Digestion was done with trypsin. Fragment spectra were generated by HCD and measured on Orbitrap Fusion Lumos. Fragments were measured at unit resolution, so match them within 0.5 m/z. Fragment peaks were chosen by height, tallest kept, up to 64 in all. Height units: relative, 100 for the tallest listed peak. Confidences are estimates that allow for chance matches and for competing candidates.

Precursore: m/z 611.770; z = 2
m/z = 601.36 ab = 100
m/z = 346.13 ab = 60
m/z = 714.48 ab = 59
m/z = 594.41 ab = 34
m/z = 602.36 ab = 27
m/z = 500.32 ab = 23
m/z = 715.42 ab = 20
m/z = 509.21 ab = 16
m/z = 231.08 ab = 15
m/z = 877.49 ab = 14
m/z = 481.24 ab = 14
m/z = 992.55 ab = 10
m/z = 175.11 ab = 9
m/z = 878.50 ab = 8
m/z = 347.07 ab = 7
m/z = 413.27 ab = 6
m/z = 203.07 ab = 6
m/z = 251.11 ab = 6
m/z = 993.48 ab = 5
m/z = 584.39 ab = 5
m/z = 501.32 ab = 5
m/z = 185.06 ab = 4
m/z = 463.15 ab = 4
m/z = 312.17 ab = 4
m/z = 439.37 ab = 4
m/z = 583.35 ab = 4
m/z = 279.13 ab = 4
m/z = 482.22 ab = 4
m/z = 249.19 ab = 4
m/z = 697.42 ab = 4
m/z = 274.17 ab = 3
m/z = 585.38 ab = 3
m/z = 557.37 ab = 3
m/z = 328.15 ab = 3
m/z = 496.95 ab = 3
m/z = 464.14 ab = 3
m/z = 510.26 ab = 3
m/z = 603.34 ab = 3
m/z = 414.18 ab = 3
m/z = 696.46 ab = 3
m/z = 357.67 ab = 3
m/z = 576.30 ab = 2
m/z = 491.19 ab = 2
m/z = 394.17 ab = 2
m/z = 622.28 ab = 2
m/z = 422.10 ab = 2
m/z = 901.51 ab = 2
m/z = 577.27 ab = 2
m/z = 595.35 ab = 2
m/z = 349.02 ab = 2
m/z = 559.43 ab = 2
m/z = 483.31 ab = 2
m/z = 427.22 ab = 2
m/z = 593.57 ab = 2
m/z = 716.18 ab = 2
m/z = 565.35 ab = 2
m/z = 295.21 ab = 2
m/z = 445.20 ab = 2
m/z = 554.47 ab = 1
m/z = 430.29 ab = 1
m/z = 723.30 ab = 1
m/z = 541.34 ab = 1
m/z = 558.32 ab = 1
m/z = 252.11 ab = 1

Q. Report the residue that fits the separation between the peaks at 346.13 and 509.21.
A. Observed difference: 163.08. Matching residue: tyrosine (Y). Residue mass: 163.06.

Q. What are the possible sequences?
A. DDDYITSTHR, near certain, 99%

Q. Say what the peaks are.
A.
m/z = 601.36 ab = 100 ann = y_5
m/z = 346.13 ab = 60 ann = b_3
m/z = 714.48 ab = 59 ann = y_6
m/z = 594.41 ab = 34 ann = ?
m/z = 602.36 ab = 27 ann = y_5+i
m/z = 500.32 ab = 23 ann = y_4
m/z = 715.42 ab = 20 ann = y_6+i
m/z = 509.21 ab = 16 ann = b_4
m/z = 231.08 ab = 15 ann = b_2
m/z = 877.49 ab = 14 ann = y_7
m/z = 481.24 ab = 14 ann = a_4
m/z = 992.55 ab = 10 ann = y_8
m/z = 175.11 ab = 9 ann = y_1
m/z = 878.50 ab = 8 ann = y_7+i
m/z = 347.07 ab = 7 ann = ?
m/z = 413.27 ab = 6 ann = y_3
m/z = 203.07 ab = 6 ann = a_2
m/z = 251.11 ab = 6 ann = ?
m/z = 993.48 ab = 5 ann = y_8+i
m/z = 584.39 ab = 5 ann = y_5-NH3
m/z = 501.32 ab = 5 ann = y_4+i
m/z = 185.06 ab = 4 ann = ?
m/z = 463.15 ab = 4 ann = ?
m/z = 312.17 ab = 4 ann = y_2
m/z = 439.37 ab = 4 ann = y_7^2
m/z = 583.35 ab = 4 ann = y_5-H2O
m/z = 279.13 ab = 4 ann = ?
m/z = 482.22 ab = 4 ann = ?
m/z = 249.19 ab = 4 ann = ?
m/z = 697.42 ab = 4 ann = y_6-NH3
m/z = 274.17 ab = 3 ann = ?
m/z = 585.38 ab = 3 ann = ?
m/z = 557.37 ab = 3 ann = ?
m/z = 328.15 ab = 3 ann = b_3-H2O
m/z = 496.95 ab = 3 ann = y_8^2
m/z = 464.14 ab = 3 ann = ?
m/z = 510.26 ab = 3 ann = b_4+i
m/z = 603.34 ab = 3 ann = ?
m/z = 414.18 ab = 3 ann = ?
m/z = 696.46 ab = 3 ann = y_6-H2O
m/z = 357.67 ab = 3 ann = ?
m/z = 576.30 ab = 2 ann = ?
m/z = 491.19 ab = 2 ann = b_4-H2O
m/z = 394.17 ab = 2 ann = ?
m/z = 622.28 ab = 2 ann = b_5
m/z = 422.10 ab = 2 ann = ?
m/z = 901.51 ab = 2 ann = ?
m/z = 577.27 ab = 2 ann = ?
m/z = 595.35 ab = 2 ann = ?
m/z = 349.02 ab = 2 ann = ?
m/z = 559.43 ab = 2 ann = ?
m/z = 483.31 ab = 2 ann = ?
m/z = 427.22 ab = 2 ann = ?
m/z = 593.57 ab = 2 ann = ?
m/z = 716.18 ab = 2 ann = ?
m/z = 565.35 ab = 2 ann = ?
m/z = 295.21 ab = 2 ann = ?
m/z = 445.20 ab = 2 ann = ?
m/z = 554.47 ab = 1 ann = ?
m/z = 430.29 ab = 1 ann = ?
m/z = 723.30 ab = 1 ann = b_6
m/z = 541.34 ab = 1 ann = ?
m/z = 558.32 ab = 1 ann = ?
m/z = 252.11 ab = 1 ann = ?

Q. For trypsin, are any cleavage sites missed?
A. Count: 0.

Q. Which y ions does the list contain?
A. y1, y2, y3, y4, y5, y6, y7 and y8.